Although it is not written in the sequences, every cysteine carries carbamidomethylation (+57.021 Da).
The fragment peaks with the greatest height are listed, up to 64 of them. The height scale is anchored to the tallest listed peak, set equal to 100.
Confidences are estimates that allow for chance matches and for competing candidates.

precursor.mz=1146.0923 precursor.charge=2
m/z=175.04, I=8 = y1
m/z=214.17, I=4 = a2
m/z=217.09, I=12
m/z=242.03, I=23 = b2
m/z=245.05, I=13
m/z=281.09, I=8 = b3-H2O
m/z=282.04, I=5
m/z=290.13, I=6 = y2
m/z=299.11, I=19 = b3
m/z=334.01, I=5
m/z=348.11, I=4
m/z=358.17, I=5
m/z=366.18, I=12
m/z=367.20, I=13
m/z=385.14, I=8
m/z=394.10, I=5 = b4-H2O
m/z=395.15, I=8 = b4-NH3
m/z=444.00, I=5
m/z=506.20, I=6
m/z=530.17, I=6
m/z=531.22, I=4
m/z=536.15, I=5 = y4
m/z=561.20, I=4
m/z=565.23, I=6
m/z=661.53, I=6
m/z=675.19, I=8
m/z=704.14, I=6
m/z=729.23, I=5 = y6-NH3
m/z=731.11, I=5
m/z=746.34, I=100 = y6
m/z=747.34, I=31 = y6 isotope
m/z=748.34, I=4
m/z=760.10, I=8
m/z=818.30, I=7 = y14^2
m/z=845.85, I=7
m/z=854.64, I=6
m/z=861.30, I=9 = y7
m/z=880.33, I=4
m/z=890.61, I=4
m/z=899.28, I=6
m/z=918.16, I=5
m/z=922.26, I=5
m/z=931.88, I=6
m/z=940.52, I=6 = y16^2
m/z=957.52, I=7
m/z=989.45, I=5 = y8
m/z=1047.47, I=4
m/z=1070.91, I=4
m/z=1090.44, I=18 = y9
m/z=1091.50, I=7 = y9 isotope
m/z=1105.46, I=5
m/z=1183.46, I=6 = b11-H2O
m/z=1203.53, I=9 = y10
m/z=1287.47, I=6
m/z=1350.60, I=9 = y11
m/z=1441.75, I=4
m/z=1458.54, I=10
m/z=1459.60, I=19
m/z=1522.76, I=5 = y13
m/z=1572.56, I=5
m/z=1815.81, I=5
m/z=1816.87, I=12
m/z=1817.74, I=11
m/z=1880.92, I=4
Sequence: QLGIPFIGDM[+15.9949]LTQDPLFVDR
Reliability: confident
Chemical formula: C104H163N25O31S
Monoisotopic mass: 2290.1668 Da
Intensity explained: 51%
Bond coverage: 14 of 19
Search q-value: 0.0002
Source protein: Alpha/beta hydrolase fold (Tery_1797, Q114L8)
Residues: 145-164
Taxon: Trichodesmium erythraeum
Measured neutral mass: 2290.170 Da
Order taken from the database: Q1-L2, P5-F6, G8-D9, P15-L16, F17-V18

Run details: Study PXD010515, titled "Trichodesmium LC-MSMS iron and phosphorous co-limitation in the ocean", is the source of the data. Organism: Trichodesmium erythraeum IMS101. Sample conditions: strain: IMS101. Protein digestion was performed with trypsin. Note that the instrument was Orbitrap Fusion. Fragment m/z values are accurate only to about 0.5.